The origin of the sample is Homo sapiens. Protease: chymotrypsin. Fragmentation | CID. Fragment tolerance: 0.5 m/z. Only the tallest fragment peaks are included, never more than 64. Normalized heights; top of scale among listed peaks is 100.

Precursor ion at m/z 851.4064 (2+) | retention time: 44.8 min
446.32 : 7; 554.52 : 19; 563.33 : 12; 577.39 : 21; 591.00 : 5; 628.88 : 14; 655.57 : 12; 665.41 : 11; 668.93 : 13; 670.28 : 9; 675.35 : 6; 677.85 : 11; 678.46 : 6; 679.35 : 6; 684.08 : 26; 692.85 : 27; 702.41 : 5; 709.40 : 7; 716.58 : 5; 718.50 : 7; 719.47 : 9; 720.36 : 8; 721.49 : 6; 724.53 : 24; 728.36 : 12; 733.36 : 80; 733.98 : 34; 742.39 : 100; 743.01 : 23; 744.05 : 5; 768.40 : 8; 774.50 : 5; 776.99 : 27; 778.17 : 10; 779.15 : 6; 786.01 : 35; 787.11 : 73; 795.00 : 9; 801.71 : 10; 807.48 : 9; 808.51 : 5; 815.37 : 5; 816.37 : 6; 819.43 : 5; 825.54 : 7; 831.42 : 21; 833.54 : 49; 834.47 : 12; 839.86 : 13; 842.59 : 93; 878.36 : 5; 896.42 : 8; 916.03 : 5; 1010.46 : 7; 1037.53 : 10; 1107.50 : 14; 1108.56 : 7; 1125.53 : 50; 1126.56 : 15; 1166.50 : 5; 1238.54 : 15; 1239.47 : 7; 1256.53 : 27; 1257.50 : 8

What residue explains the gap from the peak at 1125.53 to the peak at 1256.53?
A difference of 131.00 is observed; it matches methionine (M), residue mass 131.04.

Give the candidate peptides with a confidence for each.
1. EHRLECGANDMKVSL	high

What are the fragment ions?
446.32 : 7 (y4); 554.52 : 19 (?); 563.33 : 12 (b10++); 577.39 : 21 (y5); 591.00 : 5 (?); 628.88 : 14 (b11++); 655.57 : 12 (?); 665.41 : 11 (b5); 668.93 : 13 (?); 670.28 : 9 (?); 675.35 : 6 (y6-NH3); 677.85 : 11 (?); 678.46 : 6 (?); 679.35 : 6 (?); 684.08 : 26 (?); 692.85 : 27 (?); 702.41 : 5 (?); 709.40 : 7 (?); 716.58 : 5 (?); 718.50 : 7 (y13++); 719.47 : 9 (?); 720.36 : 8 (?); 721.49 : 6 (?); 724.53 : 24 (?); 728.36 : 12 (?); 733.36 : 80 (?); 733.98 : 34 (?); 742.39 : 100 (b13++); 743.01 : 23 (?); 744.05 : 5 (?); 768.40 : 8 (b6); 774.50 : 5 (?); 776.99 : 27 (?); 778.17 : 10 (?); 779.15 : 6 (?); 786.01 : 35 (b14++); 787.11 : 73 (y14++); 795.00 : 9 (?); 801.71 : 10 (?); 807.48 : 9 (b7-H2O); 808.51 : 5 (?); 815.37 : 5 (?); 816.37 : 6 (?); 819.43 : 5 (?); 825.54 : 7 (b7); 831.42 : 21 (?); 833.54 : 49 (?); 834.47 : 12 (?); 839.86 : 13 (?); 842.59 : 93 (precursor-H2O++); 878.36 : 5 (b8-H2O); 896.42 : 8 (b8); 916.03 : 5 (?); 1010.46 : 7 (b9); 1037.53 : 10 (y10); 1107.50 : 14 (b10-H2O); 1108.56 : 7 (?); 1125.53 : 50 (b10); 1126.56 : 15 (b10 iso1); 1166.50 : 5 (y11); 1238.54 : 15 (b11-H2O); 1239.47 : 7 (?); 1256.53 : 27 (b11); 1257.50 : 8 (b11 iso1)

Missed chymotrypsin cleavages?
Cleavage was missed after L4, for a total of 1.